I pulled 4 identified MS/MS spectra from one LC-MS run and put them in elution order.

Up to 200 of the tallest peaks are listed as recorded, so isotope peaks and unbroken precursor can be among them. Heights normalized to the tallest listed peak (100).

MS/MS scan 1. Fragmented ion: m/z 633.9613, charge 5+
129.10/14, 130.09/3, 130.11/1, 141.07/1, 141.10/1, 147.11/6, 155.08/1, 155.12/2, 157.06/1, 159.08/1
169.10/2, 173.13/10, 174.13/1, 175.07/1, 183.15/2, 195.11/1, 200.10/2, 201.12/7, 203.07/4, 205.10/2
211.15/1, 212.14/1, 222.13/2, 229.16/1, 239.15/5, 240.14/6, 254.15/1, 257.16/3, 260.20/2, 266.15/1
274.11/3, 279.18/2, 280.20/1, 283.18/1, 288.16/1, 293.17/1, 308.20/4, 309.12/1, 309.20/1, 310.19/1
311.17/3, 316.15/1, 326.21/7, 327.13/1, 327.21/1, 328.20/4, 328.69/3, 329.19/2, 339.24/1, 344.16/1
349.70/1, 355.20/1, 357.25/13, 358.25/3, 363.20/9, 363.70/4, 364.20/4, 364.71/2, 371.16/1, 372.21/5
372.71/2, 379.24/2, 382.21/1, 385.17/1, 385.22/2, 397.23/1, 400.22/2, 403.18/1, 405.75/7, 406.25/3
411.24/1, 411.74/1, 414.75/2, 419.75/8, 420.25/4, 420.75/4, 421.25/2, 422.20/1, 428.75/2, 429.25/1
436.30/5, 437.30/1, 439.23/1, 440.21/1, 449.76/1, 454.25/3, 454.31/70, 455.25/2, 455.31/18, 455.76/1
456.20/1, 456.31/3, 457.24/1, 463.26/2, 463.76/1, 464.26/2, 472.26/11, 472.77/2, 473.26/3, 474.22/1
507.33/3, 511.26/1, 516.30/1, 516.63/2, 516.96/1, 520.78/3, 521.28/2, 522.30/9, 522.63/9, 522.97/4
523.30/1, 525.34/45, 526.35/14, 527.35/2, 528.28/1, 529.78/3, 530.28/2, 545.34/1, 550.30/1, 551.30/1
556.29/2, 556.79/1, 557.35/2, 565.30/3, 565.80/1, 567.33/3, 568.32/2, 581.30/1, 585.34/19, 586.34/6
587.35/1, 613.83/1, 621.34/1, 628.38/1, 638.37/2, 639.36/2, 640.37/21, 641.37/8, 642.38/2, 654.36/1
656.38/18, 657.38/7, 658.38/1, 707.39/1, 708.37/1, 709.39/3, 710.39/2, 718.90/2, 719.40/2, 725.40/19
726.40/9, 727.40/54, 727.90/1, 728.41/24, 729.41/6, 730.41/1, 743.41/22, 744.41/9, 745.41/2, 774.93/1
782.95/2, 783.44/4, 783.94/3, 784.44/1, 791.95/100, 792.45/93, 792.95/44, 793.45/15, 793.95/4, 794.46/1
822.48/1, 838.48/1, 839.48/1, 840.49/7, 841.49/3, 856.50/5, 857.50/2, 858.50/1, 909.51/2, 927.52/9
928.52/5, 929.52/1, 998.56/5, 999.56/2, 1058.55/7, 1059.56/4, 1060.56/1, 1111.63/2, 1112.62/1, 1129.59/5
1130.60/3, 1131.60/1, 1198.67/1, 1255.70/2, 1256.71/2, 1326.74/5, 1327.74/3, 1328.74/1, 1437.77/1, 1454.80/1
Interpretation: KPEKTYGLRKEPRKQAGSLASLSDAPPLK
Match confidence: 90%
Intensity explained: 65%; Protein's organism: Homo sapiens
Fragment assignments:
147.11 y1
260.20 y2
357.25 y3
454.31 y4
525.34 y5
640.37 y6
727.40 y7
840.49 y8
927.52 y9
998.56 y10
1198.67 y12
1255.70 y13
1326.74 y14
1454.80 y15
791.95 y16^2
355.20 b3
129.10 y1-H2O
130.09 y1-NH3
339.24 y3-H2O
436.30 y4-H2O
709.39 y7-H2O
822.48 y8-H2O
411.74 y8-H2O^2
909.51 y9-H2O
1437.77 y15-NH3
718.90 y15-H2O^2
782.95 y16-H2O^2
169.10 b3-H2O^2
141.07 int. AS-H2O
159.08 int. AS
173.13 int. SL-CO
175.07 int. SD-CO
183.15 int. PL-CO
195.11 int. PP
200.10 int. QA
201.12 int. SL
203.07 int. SD
211.15 int. PL
257.16 int. KQ
266.15 int. APP
274.11 int. SDA
288.16 int. SLS
308.20 int. PPL
316.15 int. LSD
328.20 int. KQA
329.19 int. AGSL
344.16 int. QAGS
371.16 int. SDAP
379.24 int. APPL
385.22 int. KQAG
403.18 int. SLSD
455.31 int. GLRK
130.11 y1-H2O isotope
174.13 int. SL-CO isotope
309.20 int. PPL isotope
358.25 y3 isotope
437.30 y4-H2O isotope
456.31 int. GLRK isotope
526.35 y5 isotope
527.35 y5 2nd isotope
641.37 y6 isotope
642.38 y6 2nd isotope
710.39 y7-H2O isotope
719.40 y15-H2O^2 isotope
728.41 y7 isotope
729.41 y7 2nd isotope
730.41 y7 3rd isotope
783.44 y16-H2O^2 isotope
783.94 y16-H2O^2 2nd isotope
784.44 y16-H2O^2 3rd isotope
792.45 y16^2 isotope
792.95 y16^2 2nd isotope
793.45 y16^2 3rd isotope
841.49 y8 isotope
928.52 y9 isotope
929.52 y9 2nd isotope
999.56 y10 isotope
1256.71 y13 isotope
1327.74 y14 isotope
1328.74 y14 2nd isotope

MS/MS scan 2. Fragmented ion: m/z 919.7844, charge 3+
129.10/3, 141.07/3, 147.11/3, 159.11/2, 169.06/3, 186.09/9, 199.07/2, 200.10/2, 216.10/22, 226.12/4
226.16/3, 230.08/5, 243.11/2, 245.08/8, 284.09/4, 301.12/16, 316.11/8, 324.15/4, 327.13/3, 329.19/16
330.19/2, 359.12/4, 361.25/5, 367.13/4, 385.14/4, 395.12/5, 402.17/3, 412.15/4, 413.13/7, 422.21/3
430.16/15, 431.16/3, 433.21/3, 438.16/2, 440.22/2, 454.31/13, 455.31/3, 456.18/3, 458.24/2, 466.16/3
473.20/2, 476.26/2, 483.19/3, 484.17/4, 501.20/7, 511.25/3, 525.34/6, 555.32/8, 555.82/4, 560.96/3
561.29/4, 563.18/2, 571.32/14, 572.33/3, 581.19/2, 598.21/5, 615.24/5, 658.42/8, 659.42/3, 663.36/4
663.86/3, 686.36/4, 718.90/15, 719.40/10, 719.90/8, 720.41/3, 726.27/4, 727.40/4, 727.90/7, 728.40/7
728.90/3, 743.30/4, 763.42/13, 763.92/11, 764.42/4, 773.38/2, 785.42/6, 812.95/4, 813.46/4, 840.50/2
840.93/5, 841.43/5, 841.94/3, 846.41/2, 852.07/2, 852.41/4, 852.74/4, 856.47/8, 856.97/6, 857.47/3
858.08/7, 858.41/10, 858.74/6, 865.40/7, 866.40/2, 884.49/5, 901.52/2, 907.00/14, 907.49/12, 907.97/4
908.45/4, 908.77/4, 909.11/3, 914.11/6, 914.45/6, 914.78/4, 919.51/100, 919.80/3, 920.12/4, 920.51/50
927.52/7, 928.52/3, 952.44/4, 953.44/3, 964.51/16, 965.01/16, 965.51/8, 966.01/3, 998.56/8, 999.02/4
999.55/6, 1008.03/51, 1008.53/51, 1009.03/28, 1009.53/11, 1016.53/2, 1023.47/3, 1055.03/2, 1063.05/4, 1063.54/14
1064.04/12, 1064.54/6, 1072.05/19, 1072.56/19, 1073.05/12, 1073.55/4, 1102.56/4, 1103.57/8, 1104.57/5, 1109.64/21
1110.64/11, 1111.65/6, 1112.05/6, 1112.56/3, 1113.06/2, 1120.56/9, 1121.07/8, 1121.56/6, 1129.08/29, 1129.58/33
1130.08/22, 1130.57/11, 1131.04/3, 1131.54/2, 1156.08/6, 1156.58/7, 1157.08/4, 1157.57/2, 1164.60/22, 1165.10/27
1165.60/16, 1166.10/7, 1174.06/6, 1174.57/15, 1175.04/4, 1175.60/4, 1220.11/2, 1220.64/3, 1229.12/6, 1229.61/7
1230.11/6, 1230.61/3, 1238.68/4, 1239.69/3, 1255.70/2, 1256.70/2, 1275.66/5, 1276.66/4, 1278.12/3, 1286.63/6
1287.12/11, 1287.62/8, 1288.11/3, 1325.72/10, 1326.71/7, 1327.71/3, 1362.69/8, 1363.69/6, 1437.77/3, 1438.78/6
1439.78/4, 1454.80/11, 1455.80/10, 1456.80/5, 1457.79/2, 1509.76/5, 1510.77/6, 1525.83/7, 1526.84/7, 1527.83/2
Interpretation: ANDEANQSDTSVSLSEPKSKSSLHLL
Match confidence: 90%
Intensity explained: 55%; Protein's organism: Homo sapiens
Fragment assignments:
1109.64 y10
555.32 y10^2
1238.68 y11
1325.72 y12
663.36 y12^2
1525.83 y14
763.42 y14^2
812.95 y15^2
856.47 y16^2
907.00 y17^2
964.51 y18^2
1008.03 y19^2
1072.05 y20^2
1129.08 y21^2
1164.60 y22^2
1229.12 y23^2
1286.63 y24^2
858.08 y24^3
186.09 b2
301.12 b3
430.16 b4
501.20 b5
615.24 b6
743.30 b7
999.02 y19-H2O^2
1063.05 y20-H2O^2
1063.54 y20-NH3^2
1120.56 y21-NH3^2
1156.08 y22-NH3^2
1220.11 y23-H2O^2
1220.64 y23-NH3^2
1278.12 y24-NH3^2
169.06 b2-NH3
284.09 b3-NH3
412.15 b4-H2O
413.13 b4-NH3
483.19 b5-H2O
484.17 b5-NH3
598.21 b6-NH3
726.27 b7-NH3
914.11 prec-NH3^3
431.16 b4 isotope
555.82 y10^2 isotope
663.86 y12^2 isotope
763.92 y14^2 isotope
764.42 y14^2 2nd isotope
813.46 y15^2 isotope
856.97 y16^2 isotope
857.47 y16^2 2nd isotope
858.41 y24^3 isotope
858.74 y24^3 2nd isotope
907.49 y17^2 isotope
914.45 prec-NH3^3 isotope
914.78 prec-NH3^3 2nd isotope
965.01 y18^2 isotope
965.51 y18^2 2nd isotope
966.01 y18^2 3rd isotope
1008.53 y19^2 isotope
1009.03 y19^2 2nd isotope
1009.53 y19^2 3rd isotope
1064.04 y20-NH3^2 isotope
1064.54 y20-NH3^2 2nd isotope
1072.56 y20^2 isotope
1073.05 y20^2 2nd isotope
1073.55 y20^2 3rd isotope
1110.64 y10 isotope
1111.65 y10 2nd isotope
1121.07 y21-NH3^2 isotope
1121.56 y21-NH3^2 2nd isotope
1129.58 y21^2 isotope
1130.08 y21^2 2nd isotope
1156.58 y22-NH3^2 isotope
1157.08 y22-NH3^2 2nd isotope
1165.10 y22^2 isotope
1165.60 y22^2 2nd isotope
1166.10 y22^2 3rd isotope
1229.61 y23^2 isotope
1230.11 y23^2 2nd isotope
1230.61 y23^2 3rd isotope
1239.69 y11 isotope
1287.12 y24^2 isotope
1287.62 y24^2 2nd isotope
1526.84 y14 isotope
1527.83 y14 2nd isotope

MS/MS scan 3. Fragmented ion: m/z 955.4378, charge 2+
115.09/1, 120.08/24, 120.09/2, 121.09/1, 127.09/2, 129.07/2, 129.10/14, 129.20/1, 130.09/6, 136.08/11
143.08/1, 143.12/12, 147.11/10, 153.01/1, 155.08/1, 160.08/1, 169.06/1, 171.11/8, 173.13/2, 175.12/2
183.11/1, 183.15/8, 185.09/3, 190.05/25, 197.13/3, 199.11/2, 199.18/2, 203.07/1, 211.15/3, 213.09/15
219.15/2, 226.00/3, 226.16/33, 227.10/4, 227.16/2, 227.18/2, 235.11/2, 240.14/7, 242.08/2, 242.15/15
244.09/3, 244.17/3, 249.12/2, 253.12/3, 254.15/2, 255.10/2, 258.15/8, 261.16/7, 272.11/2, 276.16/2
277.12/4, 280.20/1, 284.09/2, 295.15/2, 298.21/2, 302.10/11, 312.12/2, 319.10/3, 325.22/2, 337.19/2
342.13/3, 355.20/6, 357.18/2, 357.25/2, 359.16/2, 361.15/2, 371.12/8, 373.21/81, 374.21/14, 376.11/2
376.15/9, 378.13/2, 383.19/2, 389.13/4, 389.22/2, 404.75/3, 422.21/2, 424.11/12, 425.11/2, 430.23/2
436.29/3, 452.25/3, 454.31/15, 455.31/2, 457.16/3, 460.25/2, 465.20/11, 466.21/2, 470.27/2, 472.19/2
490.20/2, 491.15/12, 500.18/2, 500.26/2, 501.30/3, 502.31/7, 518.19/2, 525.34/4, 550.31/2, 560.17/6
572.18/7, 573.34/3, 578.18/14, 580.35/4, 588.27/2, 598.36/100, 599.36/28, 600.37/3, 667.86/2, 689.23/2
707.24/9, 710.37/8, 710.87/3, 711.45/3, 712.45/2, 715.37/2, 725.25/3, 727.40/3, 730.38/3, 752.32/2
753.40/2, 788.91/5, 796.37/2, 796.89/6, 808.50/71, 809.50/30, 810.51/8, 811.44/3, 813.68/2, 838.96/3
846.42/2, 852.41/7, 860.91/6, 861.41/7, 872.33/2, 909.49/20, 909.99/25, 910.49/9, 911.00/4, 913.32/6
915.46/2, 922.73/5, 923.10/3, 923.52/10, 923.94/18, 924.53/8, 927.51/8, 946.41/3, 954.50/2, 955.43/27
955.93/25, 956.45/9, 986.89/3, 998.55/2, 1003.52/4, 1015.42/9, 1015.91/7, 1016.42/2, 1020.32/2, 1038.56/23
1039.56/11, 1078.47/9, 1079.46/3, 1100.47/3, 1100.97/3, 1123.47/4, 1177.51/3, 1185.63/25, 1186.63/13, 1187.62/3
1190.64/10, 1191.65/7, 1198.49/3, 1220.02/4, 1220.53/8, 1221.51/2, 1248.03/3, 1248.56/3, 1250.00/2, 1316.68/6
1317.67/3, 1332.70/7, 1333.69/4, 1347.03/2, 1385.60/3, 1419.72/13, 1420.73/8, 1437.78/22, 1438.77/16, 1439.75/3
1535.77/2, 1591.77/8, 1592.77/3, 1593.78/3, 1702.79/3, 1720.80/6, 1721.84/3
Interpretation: (ac)-M(ox)EGDSFFDDPIPKPEK
Match confidence: 99%
Intensity explained: 60%; Protein's organism: Homo sapiens
Fragment assignments:
147.11 y1
276.16 y2
373.21 y3
501.30 y4
598.36 y5
711.45 y6
808.50 y7
923.52 y8
1038.56 y9
1185.63 y10
1332.70 y11
1419.72 y12
710.37 y12^2
1591.77 y14
1720.80 y15
860.91 y15^2
190.05 b1
319.10 b2
376.11 b3
491.15 b4
578.18 b5
725.25 b6
872.33 b7
129.10 y1-H2O
130.09 y1-NH3
258.15 y2-H2O
355.20 y3-H2O
580.35 y5-H2O
1702.79 y15-H2O
852.41 y15-NH3^2
255.10 b2-CH4SO
312.12 b3-CH4SO
560.17 b5-H2O
707.24 b6-H2O
955.43 prec^2
183.15 int. PI-CO
185.09 int. DP-CO
199.11 int. PE-CO
203.07 int. DS
211.15 int. PI
213.09 int. DP
226.16 int. PK
227.10 int. PE
235.11 int. SF
284.09 int. EGD-H2O
295.15 int. FF
302.10 int. EGD
378.13 int. FDD
389.13 int. EGDS
436.29 int. PIPK
452.25 int. PKPE
120.08 Imm-F
121.09 Imm-F isotope
227.16 int. PK isotope
374.21 y3 isotope
599.36 y5 isotope
600.37 y5 2nd isotope
710.87 y12^2 isotope
809.50 y7 isotope
810.51 y7 2nd isotope
861.41 y15^2 isotope
924.53 y8 isotope
955.93 prec^2 isotope
1039.56 y9 isotope
1186.63 y10 isotope
1187.62 y10 2nd isotope
1333.69 y11 isotope
1420.73 y12 isotope
1592.77 y14 isotope
1593.78 y14 2nd isotope

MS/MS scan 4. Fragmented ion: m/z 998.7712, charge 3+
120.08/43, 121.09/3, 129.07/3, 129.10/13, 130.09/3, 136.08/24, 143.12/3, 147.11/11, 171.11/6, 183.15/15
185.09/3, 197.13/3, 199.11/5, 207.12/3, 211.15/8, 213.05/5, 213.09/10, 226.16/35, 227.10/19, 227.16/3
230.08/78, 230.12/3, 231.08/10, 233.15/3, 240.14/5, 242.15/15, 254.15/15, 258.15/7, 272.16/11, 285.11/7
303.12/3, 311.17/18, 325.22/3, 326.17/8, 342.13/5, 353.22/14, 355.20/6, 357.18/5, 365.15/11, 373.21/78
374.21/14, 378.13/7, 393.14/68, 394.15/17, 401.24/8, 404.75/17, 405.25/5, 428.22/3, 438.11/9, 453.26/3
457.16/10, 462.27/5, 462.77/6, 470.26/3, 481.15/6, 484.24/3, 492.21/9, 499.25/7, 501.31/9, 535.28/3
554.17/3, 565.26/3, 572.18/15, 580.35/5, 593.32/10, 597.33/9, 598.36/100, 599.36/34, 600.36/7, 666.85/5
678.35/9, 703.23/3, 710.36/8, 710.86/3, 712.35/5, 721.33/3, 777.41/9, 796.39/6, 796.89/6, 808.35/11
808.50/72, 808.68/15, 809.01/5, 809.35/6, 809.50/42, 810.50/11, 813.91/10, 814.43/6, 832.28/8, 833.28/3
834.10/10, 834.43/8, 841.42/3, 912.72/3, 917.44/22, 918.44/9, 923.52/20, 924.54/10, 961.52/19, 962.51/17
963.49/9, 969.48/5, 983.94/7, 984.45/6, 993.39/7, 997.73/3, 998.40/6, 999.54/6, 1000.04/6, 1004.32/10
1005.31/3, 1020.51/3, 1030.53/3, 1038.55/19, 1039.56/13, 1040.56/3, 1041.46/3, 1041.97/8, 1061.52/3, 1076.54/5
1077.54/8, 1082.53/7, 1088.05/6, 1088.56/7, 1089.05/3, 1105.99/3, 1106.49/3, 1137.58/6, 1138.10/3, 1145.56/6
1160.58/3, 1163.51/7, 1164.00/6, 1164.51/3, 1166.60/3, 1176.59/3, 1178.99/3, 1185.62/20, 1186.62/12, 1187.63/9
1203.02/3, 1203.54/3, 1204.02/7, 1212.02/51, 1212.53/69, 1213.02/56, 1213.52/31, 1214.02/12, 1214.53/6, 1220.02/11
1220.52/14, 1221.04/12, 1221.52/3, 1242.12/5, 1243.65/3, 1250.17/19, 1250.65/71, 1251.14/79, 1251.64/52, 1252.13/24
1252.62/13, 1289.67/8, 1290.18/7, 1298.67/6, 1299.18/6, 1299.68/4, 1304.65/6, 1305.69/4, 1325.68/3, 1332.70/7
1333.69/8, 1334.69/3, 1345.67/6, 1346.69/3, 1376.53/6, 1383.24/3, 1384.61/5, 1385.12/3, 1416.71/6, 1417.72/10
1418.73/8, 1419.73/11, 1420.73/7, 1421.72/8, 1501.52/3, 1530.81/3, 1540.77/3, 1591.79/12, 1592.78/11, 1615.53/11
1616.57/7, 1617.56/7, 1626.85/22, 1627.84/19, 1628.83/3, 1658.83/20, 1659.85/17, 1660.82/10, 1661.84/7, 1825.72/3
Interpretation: (ac)-KAGLC(cam)PDEDDMEGDSFFDDPIPKPEK
Match confidence: 90%
Intensity explained: 39%; Protein's organism: Homo sapiens
Fragment assignments:
147.11 y1
373.21 y3
501.31 y4
598.36 y5
808.50 y7
404.75 y7^2
923.52 y8
462.27 y8^2
1038.55 y9
1185.62 y10
593.32 y10^2
1332.70 y11
666.85 y11^2
1419.73 y12
710.36 y12^2
1591.79 y14
796.39 y14^2
983.94 y17^2
1041.46 y18^2
1105.99 y19^2
1163.51 y20^2
1212.02 y21^2
171.11 b1
242.15 b2
129.10 y1-H2O
130.09 y1-NH3
258.15 y2-H2O
355.20 y3-H2O
580.35 y5-H2O
453.26 y8-H2O^2
1203.02 y21-H2O^2
326.17 b6-H2O^2
143.12 a1
342.13 int. PDE
378.13 int. FDD
457.16 int. PDED
703.23 int. PDEDDM
120.08 Imm-F
121.09 Imm-F isotope
374.21 y3 isotope
405.25 y7^2 isotope
599.36 y5 isotope
710.86 y12^2 isotope
796.89 y14^2 isotope
984.45 y17^2 isotope
1039.56 y9 isotope
1040.56 y9 2nd isotope
1041.97 y18^2 isotope
1106.49 y19^2 isotope
1164.00 y20^2 isotope
1186.62 y10 isotope
1187.63 y10 2nd isotope
1212.53 y21^2 isotope
1213.02 y21^2 2nd isotope
1213.52 y21^2 3rd isotope
1333.69 y11 isotope
1334.69 y11 2nd isotope
1420.73 y12 isotope
1592.78 y14 isotope

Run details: The sample material stems from Homo sapiens. The method of fragmentation was HCD.